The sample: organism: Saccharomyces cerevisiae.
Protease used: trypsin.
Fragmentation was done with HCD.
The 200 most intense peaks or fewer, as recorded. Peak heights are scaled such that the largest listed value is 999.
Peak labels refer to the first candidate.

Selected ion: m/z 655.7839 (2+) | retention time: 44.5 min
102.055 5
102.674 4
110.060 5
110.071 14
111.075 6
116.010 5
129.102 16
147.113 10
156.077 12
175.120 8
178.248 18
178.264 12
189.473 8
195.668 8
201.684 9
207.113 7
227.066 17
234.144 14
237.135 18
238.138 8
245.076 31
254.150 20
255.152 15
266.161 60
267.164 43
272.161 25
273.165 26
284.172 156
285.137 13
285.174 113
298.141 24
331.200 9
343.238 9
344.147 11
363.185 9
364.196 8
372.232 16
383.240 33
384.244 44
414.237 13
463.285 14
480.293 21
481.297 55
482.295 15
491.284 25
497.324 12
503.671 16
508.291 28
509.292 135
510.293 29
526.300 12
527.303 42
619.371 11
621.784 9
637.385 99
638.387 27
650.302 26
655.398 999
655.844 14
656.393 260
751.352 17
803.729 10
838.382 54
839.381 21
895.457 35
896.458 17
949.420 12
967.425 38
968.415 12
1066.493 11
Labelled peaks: 147.113 (y1+); 234.144 (y2+); 363.185 (y3+); 650.302 (y6+); 751.352 (y7+); 838.382 (y8+); 967.425 (y9+); 1066.493 (y10+); 245.076 (b2+); 344.147 (b3+); 129.102 (y1-H2O+); 949.420 (y9-H2O+); 227.066 (b2-H2O+); 102.055 (a1+); 839.381 (y8+ isotope)
Peptide call: EDVESTTDAESK, probability 99%
Mods: none | Calculated mass: 1309.5521 Da | Intensity explained: 10% | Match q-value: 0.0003 | Measured neutral mass: 1309.553 Da